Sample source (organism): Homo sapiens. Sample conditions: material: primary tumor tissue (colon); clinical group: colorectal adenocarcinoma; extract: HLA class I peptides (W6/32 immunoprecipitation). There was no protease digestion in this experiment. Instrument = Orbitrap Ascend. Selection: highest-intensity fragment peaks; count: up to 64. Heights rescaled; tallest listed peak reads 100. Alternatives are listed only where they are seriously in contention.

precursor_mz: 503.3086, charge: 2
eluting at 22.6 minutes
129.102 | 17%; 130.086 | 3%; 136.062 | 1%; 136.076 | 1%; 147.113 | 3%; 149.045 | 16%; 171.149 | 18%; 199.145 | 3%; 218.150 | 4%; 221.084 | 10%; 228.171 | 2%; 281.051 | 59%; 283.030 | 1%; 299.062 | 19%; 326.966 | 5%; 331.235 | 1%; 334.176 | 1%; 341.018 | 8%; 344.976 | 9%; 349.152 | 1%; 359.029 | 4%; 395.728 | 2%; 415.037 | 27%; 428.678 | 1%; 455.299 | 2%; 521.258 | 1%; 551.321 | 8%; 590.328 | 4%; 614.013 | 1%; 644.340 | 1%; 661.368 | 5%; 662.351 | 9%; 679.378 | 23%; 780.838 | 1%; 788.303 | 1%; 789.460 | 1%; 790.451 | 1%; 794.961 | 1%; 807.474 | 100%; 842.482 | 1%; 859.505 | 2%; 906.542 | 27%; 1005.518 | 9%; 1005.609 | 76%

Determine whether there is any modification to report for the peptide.
No, there is none to report.

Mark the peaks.
147.113 = y(1) +K | 218.150 = y(2) +A | 331.235 = y(3) +L | 551.321 = y(5) +GY | 679.378 = y(6) +Q | 807.474 = y(7) +K | 906.542 = y(8) +V | 199.145 = b(2) +VV | 455.299 = b(4) +KQ | 859.505 = b(8) | 129.102 = y(1)-H2O | 130.086 = y(1)-NH3 | 662.351 = y(6)-NH3 | 790.451 = y(7)-NH3 | 395.728 = y(7)-NH3 2+ | 842.482 = b(8)-NH3 | 171.149 = a(2) | 1005.609 = precursor | 228.171 = int. VK | 334.176 = int. GYL | 349.152 = int. QGY | 136.076 = imm(Y)

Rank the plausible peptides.
- VVKQGYLAK [0.99]

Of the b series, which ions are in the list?
b2, b4 and b8.

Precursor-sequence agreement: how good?
The theoretical value, m/z 503.3082, yields a relative error of +0.8 ppm.

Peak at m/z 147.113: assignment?
m/z 147.113 is y(1): the last residue (K), charge 1+.